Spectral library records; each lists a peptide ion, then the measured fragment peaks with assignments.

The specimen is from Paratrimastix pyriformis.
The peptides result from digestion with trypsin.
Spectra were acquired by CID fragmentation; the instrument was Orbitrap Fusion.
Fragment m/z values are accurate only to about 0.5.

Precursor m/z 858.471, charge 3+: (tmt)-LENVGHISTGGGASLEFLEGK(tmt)
1583.05	10.4
1582.00	11.0
1394.91	9.6
1393.95	9.5
1336.82	7.9 = y11
1279.84	7.3 = y10
1152.74	19.5 = y8 iso1
1151.77	29.2 = y8
1100.01	21.7 = b20^2
1071.75	89.8
1071.07	33.4 = b19^2
1065.67	14.7 = y7 iso1
1064.65	20.1 = y7
1062.47	8.4
1006.96	93.6 = b18^2
997.96	9.3
993.59	15.1 = b7 iso1
992.64	28.5 = b7
952.52	25.9
951.44	59.9
950.33	94.0 = b17^2
936.52	6.4
933.77	10.3
880.70	10.4 = b6 iso1
879.53	18.3 = b6
876.86	100.0 = b16^2
867.83	9.6
846.91	32.4
840.92	7.2
823.71	29.1 = y5 iso1
822.53	54.7 = y5
812.34	25.8 = b15^2
803.24	64.1
798.25	6.6
755.93	27.8
755.27	24.4 = b14^2
746.67	48.1
743.43	9.4 = b5 iso1
742.39	26.1 = b5
712.08	85.2 = b13^2
703.11	10.0 = b13-18^2
697.93	7.9
685.42	9.5 = b4
676.62	51.7 = b12^2
675.37	51.4 = y4
648.32	8.7 = b11^2
619.44	8.2 = b10^2
610.50	12.7 = b10-18^2
590.87	6.8 = b9^2
586.41	7.5 = b3
582.05	15.4
572.79	13.1
563.43	16.7 = y3 iso1
562.34	68.4 = y3
540.45	18.7 = b8^2
531.52	12.3
497.42	7.5
496.74	19.0 = b7^2
482.91	8.2
440.42	50.9 = b6^2
434.34	11.3 = y2 iso1
433.34	58.7 = y2
426.42	14.3
376.29	10.8 = y1
Probability correct: 99%